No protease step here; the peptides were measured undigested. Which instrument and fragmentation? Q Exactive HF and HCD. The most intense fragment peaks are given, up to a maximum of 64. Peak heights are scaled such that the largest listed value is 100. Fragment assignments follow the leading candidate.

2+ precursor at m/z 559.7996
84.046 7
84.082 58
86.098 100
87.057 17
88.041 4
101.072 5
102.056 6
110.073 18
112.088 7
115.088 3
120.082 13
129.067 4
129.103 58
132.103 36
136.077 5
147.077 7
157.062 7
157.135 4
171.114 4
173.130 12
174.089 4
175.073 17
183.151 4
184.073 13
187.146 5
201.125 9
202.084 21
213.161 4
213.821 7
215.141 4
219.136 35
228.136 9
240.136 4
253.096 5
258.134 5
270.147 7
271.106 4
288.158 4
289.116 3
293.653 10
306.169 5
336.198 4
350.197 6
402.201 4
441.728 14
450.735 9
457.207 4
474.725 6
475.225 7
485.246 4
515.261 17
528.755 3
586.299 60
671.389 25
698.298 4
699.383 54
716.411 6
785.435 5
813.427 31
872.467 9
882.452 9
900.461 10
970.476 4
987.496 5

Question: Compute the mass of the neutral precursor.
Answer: Take the m/z, subtract 1.00728, multiply what remains by 2, and you get 1117.585 Da.

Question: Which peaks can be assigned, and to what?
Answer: 132.103 -> y1; 219.136 -> y2; 306.169 -> y3; 515.261 -> b4; 586.299 -> b5; 293.653 -> b5 2+; 699.383 -> b6; 350.197 -> b6 2+; 813.427 -> b7; 900.461 -> b8; 450.735 -> b8 2+; 987.496 -> b9; 201.125 -> y2-H2O; 288.158 -> y3-H2O; 402.201 -> y4-H2O; 882.452 -> b8-H2O; 441.728 -> b8-H2O 2+; 485.246 -> b9-H2O 2+; 671.389 -> a6; 785.435 -> a7; 872.467 -> a8; 147.077 -> SS-CO internal; 157.062 -> SS-H2O internal; 174.089 -> NS-CO internal; 175.073 -> SS internal; 184.073 -> NS-H2O internal; 202.084 -> NS internal; 228.136 -> IN internal; 271.106 -> NSS-H2O internal; 289.116 -> NSS internal; 84.046 -> immonium E-H2O; 86.098 -> immonium L/I; 87.057 -> immonium N; 101.072 -> immonium Q; 102.056 -> immonium E; 112.088 -> immonium R-NH3

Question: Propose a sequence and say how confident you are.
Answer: RETQAINSSL (prob. 99%)

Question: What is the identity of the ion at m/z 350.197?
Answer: The signal at m/z 350.197 is annotated b6 2+: the first 6 residues (RETQAI), charge 2+.

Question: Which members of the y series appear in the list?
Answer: y1, y2 and y3.

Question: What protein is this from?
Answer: Kinesin-like protein KIFC1 (KIFC1, Q9BW19), residues 587 to 596.